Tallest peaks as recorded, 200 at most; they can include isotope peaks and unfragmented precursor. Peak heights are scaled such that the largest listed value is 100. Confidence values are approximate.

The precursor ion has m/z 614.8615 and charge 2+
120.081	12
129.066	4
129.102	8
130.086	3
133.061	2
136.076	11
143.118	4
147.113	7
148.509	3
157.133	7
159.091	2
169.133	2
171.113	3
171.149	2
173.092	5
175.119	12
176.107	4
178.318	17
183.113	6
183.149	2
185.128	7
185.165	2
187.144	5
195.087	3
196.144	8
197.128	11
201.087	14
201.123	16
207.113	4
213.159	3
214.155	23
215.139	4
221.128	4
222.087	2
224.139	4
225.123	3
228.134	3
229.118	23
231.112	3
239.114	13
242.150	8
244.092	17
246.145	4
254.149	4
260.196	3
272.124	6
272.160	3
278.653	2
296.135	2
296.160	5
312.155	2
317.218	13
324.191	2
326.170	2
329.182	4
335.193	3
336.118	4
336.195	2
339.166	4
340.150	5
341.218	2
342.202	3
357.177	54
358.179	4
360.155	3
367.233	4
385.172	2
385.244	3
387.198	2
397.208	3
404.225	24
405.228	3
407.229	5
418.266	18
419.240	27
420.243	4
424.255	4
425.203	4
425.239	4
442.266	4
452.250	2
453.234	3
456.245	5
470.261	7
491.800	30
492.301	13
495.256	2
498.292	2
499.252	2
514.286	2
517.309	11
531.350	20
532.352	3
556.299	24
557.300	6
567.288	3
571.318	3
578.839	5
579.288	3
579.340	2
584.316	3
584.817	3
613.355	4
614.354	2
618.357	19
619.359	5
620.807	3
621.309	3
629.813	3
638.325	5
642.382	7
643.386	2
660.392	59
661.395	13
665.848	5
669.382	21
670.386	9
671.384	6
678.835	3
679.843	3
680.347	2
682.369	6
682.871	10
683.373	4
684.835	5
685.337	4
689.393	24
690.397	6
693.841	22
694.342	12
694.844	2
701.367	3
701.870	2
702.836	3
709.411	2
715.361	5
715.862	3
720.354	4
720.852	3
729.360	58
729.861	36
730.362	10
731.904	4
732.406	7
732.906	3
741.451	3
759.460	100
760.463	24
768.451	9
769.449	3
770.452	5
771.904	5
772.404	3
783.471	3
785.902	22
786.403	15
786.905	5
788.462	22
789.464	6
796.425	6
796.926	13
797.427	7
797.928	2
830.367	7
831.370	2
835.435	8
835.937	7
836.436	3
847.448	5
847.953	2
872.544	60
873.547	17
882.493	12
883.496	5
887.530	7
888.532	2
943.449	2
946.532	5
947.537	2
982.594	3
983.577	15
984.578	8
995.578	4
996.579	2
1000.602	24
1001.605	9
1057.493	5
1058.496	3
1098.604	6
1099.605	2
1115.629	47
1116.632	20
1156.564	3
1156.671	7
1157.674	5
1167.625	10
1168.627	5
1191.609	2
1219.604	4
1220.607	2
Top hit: IDQLVELTGIK, probability 0.70; alternatively IDQLVELTGLK, probability 0.30
These differ only by I and L, which have the same mass.
Observed mass: 1227.708 Da
Annotated peaks, assuming the first:
| m/z | ion |
|---|---|
| 129.102 | y1-H2O |
| 130.086 | y1-NH3 |
| 143.118 | internal GI-CO |
| 147.113 | y1 |
| 171.113 | internal GI |
| 185.165 | internal LV-CO |
| 187.144 | internal LT-CO |
| 197.128 | internal LT-H2O |
| 201.123 | a2 |
| 213.159 | internal LV |
| 214.155 | internal QL-CO |
| 215.139 | internal LT |
| 229.118 | b2 |
| 242.150 | internal QL |
| 244.092 | internal DQ |
| 254.149 | internal LTG-H2O |
| 260.196 | y2 |
| 272.160 | internal LTG |
| 317.218 | y3 |
| 324.191 | internal LVE-H2O |
| 329.182 | a3 |
| 339.166 | b3-H2O |
| 340.150 | b3-NH3 |
| 341.218 | internal QLV |
| 342.202 | internal LVE |
| 357.177 | b3 |
| 358.179 | b3 isotope |
| 385.244 | internal LTGI |
| 418.266 | y4 |
| 442.266 | a4 |
| 452.250 | b4-H2O |
| 453.234 | b4-NH3 |
| 456.245 | internal DQLV |
| 470.261 | b4 |
| 491.800 | y9-H2O++ |
| 492.301 | y9-H2O++ isotope |
| 531.350 | y5 |
| 532.352 | y5 isotope |
| 642.382 | y6-H2O |
| 643.386 | y6-H2O isotope |
| 660.392 | y6 |
| 661.395 | y6 isotope |
| 741.451 | y7-H2O |
| 759.460 | y7 |
| 760.463 | y7 isotope |
| 872.544 | y8 |
| 873.547 | y8 isotope |
| 982.594 | y9-H2O |
| 983.577 | y9-NH3 |
| 984.578 | y9-NH3 isotope |
| 1000.602 | y9 |
| 1001.605 | y9 isotope |
| 1098.604 | y10-NH3 |
| 1099.605 | y10-NH3 isotope |
| 1115.629 | y10 |
| 1116.632 | y10 isotope |
Probable co-eluting peptide: THGSALFTRGETQALVVATLGTAR, charge 4, m/z 615.09; its peaks: y1 175.119, b2 239.114, b3 296.135, y4 404.225, y5 517.309, b6 567.288, y6 618.357, y7 689.393, y8 788.462, y9 887.530

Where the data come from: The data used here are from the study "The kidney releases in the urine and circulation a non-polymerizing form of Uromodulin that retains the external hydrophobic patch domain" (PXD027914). Recorded for this sample: organism: Homo sapiens; method: Orbitrap Fusion Lumos, trypsin digest, EThcD. The digestion used trypsin. Fragmentation by HCD.